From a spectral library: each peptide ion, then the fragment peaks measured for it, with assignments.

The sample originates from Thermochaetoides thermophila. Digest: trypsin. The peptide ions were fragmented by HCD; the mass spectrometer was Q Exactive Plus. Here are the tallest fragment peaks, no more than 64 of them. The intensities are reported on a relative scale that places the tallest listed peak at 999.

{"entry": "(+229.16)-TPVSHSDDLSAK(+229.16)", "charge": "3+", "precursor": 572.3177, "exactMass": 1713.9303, "mzs": [110.071, 136.075, 173.468, 175.118, 179.092, 225.097, 230.170, 248.180, 331.216, 332.199, 346.712, 360.198, 362.220, 367.212, 373.255, 376.218, 376.274, 402.217, 405.737, 419.733, 447.312, 459.238, 468.242, 477.247, 479.736, 486.339, 525.755, 527.337, 530.951, 531.291, 534.344, 534.760, 536.955, 539.259, 546.262, 551.287, 555.776, 566.313, 577.305, 582.291, 586.356, 591.302, 596.359, 614.370, 623.396, 625.815, 634.819, 646.288, 647.427, 679.389, 692.866, 703.307, 736.410, 762.455, 779.918, 780.418, 781.926, 793.467, 877.481, 917.440, 946.502, 964.513, 986.489, 988.493], "intensities": [508, 192, 158, 198, 60, 64, 289, 371, 154, 92, 293, 110, 138, 118, 122, 152, 291, 103, 65, 193, 328, 126, 78, 254, 63, 260, 184, 263, 190, 243, 847, 999, 402, 61, 90, 69, 73, 257, 113, 73, 175, 154, 166, 675, 68, 111, 63, 237, 346, 209, 67, 188, 88, 259, 129, 283, 281, 72, 260, 249, 62, 384, 68, 75], "ann": ["imm H", "", "", "", "", "internal-SH", "tag ion", "", "b1", "", "", "", "", "b5-H2O++", "", "b5++", "y1", "", "", "b6++", "y2", "", "b7-H2O++", "b7++", "", "", "b8-H2O++", "b3", "", "", "y3", "b8++", "", "", "", "y8++", "", "precursor-H2O+++", "", "b9-H2O++", "", "b9++", "b4-H2O", "b4", "", "b10-H2O++", "b10++", "", "y4", "", "y11++", "", "", "y5", "", "", "", "", "y6", "", "y7-H2O", "y7", "", ""]}
Probability: 0.99

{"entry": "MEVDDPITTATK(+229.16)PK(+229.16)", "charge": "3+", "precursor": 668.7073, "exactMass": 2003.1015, "mzs": [104.053, 110.071, 170.063, 173.463, 173.472, 175.118, 183.149, 188.073, 201.123, 211.143, 215.102, 230.170, 233.095, 248.180, 255.108, 261.089, 312.130, 312.191, 328.113, 329.155, 330.129, 360.158, 376.274, 415.796, 427.181, 466.322, 473.327, 475.183, 501.837, 552.362, 581.819, 590.209, 602.387, 602.885, 616.862, 630.818, 636.829, 645.366, 659.332, 659.427, 690.319, 698.947, 707.452, 707.954, 732.445, 745.415, 760.395, 761.356, 765.466, 822.981, 830.586, 859.467, 872.515, 931.632, 937.037, 942.584, 988.487, 1002.671, 1006.532, 1103.717, 1204.764, 1257.772, 1259.777, 1260.781], "intensities": [85, 35, 26, 53, 44, 79, 88, 97, 29, 49, 27, 158, 313, 86, 51, 497, 44, 32, 32, 23, 57, 51, 61, 27, 24, 72, 377, 40, 102, 206, 200, 42, 34, 484, 42, 50, 162, 156, 35, 135, 101, 58, 103, 999, 36, 29, 61, 28, 197, 359, 45, 38, 218, 88, 25, 76, 26, 68, 81, 81, 97, 55, 27, 29], "ann": ["imm M", "", "", "", "", "", "internal-PI-CO", "", "", "internal-PI", "internal-VD", "tag ion", "a2", "", "", "b2", "", "internal-PIT", "internal-DDP", "", "internal-VDD", "b3", "y1", "y3++", "internal-VDDP", "y4++", "y2", "b4", "y5++", "y6++", "", "b5", "", "y7++", "", "", "", "", "", "y8++", "", "y9-H2O++", "", "y9++", "", "", "", "", "y10++", "y11++", "y3", "", "y12++", "y4", "y13++", "", "", "y5", "", "y6", "y7", "", "", ""]}
Probability: 0.99

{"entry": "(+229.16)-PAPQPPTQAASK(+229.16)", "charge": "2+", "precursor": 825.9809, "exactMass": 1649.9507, "mzs": [138.055, 143.117, 145.049, 163.059, 168.065, 173.466, 175.119, 204.086, 230.169, 242.185, 248.180, 270.180, 369.249, 370.265, 376.274, 392.221, 397.814, 398.259, 463.306, 473.327, 514.800, 534.344, 554.276, 558.304, 595.375, 605.382, 623.369, 629.343, 631.296, 671.338, 720.423, 748.925, 803.971, 816.974, 817.470, 820.419, 874.470, 920.493, 921.486, 922.488, 923.492, 931.538, 1009.531, 1027.589, 1028.592, 1032.523, 1046.573, 1124.553, 1151.560, 1156.644, 1159.572, 1160.069, 1188.649, 1225.598, 1253.704, 1280.645, 1281.647, 1324.734, 1421.797, 1492.808, 1493.817, 1494.835, 1495.834, 1496.838], "intensities": [122, 96, 55, 41, 72, 468, 56, 73, 589, 158, 169, 111, 45, 227, 128, 140, 42, 702, 124, 69, 237, 97, 70, 47, 154, 103, 556, 51, 135, 38, 40, 38, 47, 71, 162, 59, 90, 58, 84, 102, 172, 124, 39, 63, 999, 39, 42, 77, 70, 39, 104, 271, 62, 39, 502, 41, 45, 71, 121, 59, 120, 162, 251, 364], "ann": ["", "", "", "", "", "", "", "", "tag ion", "", "", "", "", "a2", "y1", "", "", "b2", "y2", "", "y8++", "y3", "", "", "a4", "y4", "b4", "", "", "", "b5", "", "", "precursor-H2O++", "b6", "", "", "", "", "", "", "y7", "", "", "y8", "", "b8", "", "", "y9", "", "", "b10", "", "y10", "", "", "y11", "", "", "", "", "", ""]}
Probability: 0.99